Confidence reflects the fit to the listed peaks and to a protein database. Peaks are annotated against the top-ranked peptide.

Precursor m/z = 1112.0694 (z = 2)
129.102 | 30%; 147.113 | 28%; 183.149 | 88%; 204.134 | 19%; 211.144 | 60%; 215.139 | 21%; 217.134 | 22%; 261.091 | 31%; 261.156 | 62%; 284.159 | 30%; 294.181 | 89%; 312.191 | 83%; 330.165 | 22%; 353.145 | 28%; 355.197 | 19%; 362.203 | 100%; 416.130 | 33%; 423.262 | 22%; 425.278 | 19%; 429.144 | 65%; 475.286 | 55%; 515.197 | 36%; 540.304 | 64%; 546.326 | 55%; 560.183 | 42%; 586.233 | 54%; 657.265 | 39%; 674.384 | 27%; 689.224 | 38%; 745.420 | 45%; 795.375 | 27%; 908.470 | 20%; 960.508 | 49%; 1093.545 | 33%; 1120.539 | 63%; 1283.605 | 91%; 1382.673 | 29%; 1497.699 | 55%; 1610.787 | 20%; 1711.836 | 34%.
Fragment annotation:
147.113 → y1
204.134 → y2
261.156 → y3
362.203 → y4
475.286 → y5
546.326 → y6
674.384 → y7
745.420 → y8
960.508 → y10
1120.539 → y11
1283.605 → y12
1382.673 → y13
1497.699 → y14
1610.787 → y15
1711.836 → y16
129.102 → y1-H2O
284.159 → b3-H2O
183.149 → internal-PI-CO
211.144 → internal-PI
215.139 → internal-IT
294.181 → internal-TPI-H2O
312.191 → internal-TPI
330.165 → internal-TLD
425.278 → internal-PITL
540.304 → internal-PITLD
Sequence: LSTPITLDVYC[Carbamidomethyl]SQAQALTGGK (99%)
Formula: C96H159N25O33S; Calculated mass: 2222.1253 Da; Precursor error: -0.5 ppm; Explained intensity: 71%; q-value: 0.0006; Source protein: Tripeptidyl-peptidase 2 (LOC118270623, A0A9R0DX03); Position in protein: 996-1016

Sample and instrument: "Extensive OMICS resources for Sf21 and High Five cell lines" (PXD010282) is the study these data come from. Organisms in this study: Spodoptera frugiperda and Trichoplusia ni. The sample: strain: Sf21; material: cells; extract: tryptic peptides, high pH reversed-phase prefractionated; method: MaxQuant Andromeda peak list, HCD FTMS. The enzyme used for digestion was trypsin. Note that fragments of known charge are reported as if singly charged.